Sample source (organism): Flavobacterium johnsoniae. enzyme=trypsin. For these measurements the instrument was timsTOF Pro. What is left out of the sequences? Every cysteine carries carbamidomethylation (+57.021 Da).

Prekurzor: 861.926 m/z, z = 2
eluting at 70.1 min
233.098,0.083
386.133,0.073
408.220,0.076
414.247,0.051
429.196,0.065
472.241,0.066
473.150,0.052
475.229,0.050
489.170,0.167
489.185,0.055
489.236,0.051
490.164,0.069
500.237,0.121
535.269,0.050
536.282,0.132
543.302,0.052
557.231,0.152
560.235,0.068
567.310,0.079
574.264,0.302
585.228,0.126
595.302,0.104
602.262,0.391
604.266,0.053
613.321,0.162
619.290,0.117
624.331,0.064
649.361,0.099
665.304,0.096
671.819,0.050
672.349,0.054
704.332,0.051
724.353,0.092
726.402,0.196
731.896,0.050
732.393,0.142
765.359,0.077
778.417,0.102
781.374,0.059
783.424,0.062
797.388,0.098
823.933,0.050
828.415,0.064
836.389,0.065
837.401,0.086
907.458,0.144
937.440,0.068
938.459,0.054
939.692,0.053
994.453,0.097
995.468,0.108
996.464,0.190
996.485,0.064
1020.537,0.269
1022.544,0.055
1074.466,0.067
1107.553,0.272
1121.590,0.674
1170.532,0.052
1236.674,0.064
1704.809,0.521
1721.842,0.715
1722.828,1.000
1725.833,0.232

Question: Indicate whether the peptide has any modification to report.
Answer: No, there is none to report.

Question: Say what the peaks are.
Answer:
m/z 408.220: y3
m/z 536.282: y4
m/z 649.361: y5
m/z 778.417: y6
m/z 907.458: y7
m/z 1020.537: y8
m/z 1121.590: y9
m/z 489.170: b4
m/z 602.262: b5
m/z 1074.466: b9
m/z 585.228: b5-NH3
m/z 1170.532: b10-NH3
m/z 233.098: a2
m/z 574.264: a5
m/z 1722.828: precursor

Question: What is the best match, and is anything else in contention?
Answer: MENNITLEEIQNFK, 0.99
Another precursor seems to contribute: EELAGIIGTATESCIR (2+, m/z 860.43): b5 500.237, y4 535.269, b6 613.321, b7 726.402, y6 765.359, b8 783.424, y7 836.389, y8 937.440, y10 1107.553